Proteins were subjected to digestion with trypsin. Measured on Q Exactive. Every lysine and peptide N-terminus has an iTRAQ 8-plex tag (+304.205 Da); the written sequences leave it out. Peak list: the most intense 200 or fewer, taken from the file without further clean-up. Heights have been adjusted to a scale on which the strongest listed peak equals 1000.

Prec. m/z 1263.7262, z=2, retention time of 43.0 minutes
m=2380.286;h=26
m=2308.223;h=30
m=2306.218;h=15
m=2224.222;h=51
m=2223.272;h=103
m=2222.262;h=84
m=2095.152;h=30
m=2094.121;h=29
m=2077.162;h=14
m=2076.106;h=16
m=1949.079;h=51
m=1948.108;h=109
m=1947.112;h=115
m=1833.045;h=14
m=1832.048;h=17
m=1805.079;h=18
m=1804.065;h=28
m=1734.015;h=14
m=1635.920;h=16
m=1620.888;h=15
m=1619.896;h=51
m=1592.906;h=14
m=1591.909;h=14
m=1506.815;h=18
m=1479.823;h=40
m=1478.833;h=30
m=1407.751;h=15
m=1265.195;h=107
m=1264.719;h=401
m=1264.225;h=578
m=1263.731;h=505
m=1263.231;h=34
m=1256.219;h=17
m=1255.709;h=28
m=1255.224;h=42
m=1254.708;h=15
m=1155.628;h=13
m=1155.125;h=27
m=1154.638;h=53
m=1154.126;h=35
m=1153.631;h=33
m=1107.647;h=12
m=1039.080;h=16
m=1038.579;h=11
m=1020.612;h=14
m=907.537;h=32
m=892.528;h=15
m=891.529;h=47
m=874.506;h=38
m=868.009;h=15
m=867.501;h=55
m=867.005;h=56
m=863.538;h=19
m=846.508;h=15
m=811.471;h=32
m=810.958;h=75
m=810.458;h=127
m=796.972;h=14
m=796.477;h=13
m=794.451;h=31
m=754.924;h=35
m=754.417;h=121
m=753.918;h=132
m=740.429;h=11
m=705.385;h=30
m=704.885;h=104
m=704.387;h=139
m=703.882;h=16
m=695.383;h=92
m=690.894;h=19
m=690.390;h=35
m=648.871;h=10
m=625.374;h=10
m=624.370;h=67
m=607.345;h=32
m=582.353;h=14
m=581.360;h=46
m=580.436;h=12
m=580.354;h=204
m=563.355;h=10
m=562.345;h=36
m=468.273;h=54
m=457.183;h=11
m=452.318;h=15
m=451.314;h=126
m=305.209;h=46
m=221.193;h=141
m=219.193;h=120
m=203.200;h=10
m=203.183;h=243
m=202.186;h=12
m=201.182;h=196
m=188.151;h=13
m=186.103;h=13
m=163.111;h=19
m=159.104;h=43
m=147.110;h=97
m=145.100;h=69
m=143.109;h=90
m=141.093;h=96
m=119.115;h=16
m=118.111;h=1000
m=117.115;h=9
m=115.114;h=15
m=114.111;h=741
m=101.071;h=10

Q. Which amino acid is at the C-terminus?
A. Residue: lysine (K).

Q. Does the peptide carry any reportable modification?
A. No.

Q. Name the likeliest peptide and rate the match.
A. YRPGLPFSGQVLLVDEK
Confidence in the match: 99%
Alternative assignments: none close

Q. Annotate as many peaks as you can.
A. 118.111 reporter ion, 114.111 reporter ion, 580.354 y2, 704.387 b10++, 753.918 b11++, 810.458 b12++, 451.314 y1, 754.417 b11++ isotope, 1947.112 b15, 1948.108 b15 isotope, 704.885 b10++ isotope, 695.383 y3, 810.958 b12++ isotope, 624.370 b2, 867.005 b13++, 867.501 b13++ isotope, 468.273 b1, 1619.896 b12, 891.529 b5, 305.209 intact tag, 581.360 y2 isotope, 1255.224 prec-NH3++, 1479.823 a11 isotope, 874.506 b5-NH3, 562.345 y2-H2O, 754.924 b11++ 2nd isotope, 907.537 y5, 607.345 b2-NH3, 794.451 y4, 705.385 b10++ 2nd isotope, 1478.833 a11, 1804.065 a14, 863.538 a5, 1506.815 b11, 1805.079 a14 isotope, 1832.048 b14, 2076.106 b16, 1635.920 y12, 1039.080 b16++ isotope, 119.115 reporter ion, 115.114 reporter ion, 1254.708 prec-H2O++, 892.528 b5 isotope, 1407.751 b10, 868.009 b13++ 2nd isotope, 1620.888 b12 isotope, 452.318 y1 isotope, 1020.612 y6, 1591.909 a12, 1833.045 b14 isotope, 1592.906 a12 isotope, 1038.579 b16++, 625.374 b2 isotope, 101.071 imm. Q, 117.115 reporter ion

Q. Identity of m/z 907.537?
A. The ion y5 gives the peak at m/z 907.537; it corresponds to the last 5 residues (LVDEK), charge 1+.

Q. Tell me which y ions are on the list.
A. y1, y2, y3, y4, y5, y6 and y12.